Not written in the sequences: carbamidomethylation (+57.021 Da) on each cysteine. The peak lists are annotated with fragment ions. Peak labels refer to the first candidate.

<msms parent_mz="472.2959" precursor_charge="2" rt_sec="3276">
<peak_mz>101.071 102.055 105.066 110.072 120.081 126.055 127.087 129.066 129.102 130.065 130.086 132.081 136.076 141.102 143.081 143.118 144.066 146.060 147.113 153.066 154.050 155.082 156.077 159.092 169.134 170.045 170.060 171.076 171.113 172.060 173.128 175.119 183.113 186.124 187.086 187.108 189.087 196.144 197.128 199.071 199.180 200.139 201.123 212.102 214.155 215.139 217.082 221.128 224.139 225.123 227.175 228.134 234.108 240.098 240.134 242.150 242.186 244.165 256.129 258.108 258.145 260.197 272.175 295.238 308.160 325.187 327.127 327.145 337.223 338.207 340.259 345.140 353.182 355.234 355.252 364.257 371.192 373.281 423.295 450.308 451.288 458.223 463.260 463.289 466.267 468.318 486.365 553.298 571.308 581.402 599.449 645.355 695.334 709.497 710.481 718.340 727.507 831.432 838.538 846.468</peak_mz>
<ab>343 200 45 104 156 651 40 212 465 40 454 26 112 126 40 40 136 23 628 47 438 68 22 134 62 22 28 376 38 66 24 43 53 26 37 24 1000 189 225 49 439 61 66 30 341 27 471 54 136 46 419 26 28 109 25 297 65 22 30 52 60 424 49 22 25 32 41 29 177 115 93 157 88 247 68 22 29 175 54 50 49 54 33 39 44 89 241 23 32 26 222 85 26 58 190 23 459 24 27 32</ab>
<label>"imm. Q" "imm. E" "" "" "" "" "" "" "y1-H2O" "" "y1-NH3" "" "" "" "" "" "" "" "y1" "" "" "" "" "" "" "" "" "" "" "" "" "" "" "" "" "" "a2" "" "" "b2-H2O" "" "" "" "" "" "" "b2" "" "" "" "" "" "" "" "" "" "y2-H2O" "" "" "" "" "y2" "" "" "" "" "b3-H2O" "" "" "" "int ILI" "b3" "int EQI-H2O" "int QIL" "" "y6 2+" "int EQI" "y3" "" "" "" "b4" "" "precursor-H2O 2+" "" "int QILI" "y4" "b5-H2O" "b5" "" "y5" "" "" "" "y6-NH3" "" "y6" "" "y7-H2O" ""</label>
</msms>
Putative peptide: SEQILIIK [near certain]
Mods: none
Monoisotopic mass: 942.5750 Da
Intensity explained: 48%
Protein's organism: Brugia malayi
Order not shown by the fragments: S1-E2

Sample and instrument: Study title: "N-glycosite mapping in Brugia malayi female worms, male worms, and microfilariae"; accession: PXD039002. Material from Brugia malayi was analysed. Sample conditions: material: microfilariae; time: microfilariae; treatment: PNGase F deglycosylation in 18O water; extract: total tryptic peptides (no enrichment). Digested with trypsin. Fragmentation was carried out by HCD, with Q Exactive as the instrument.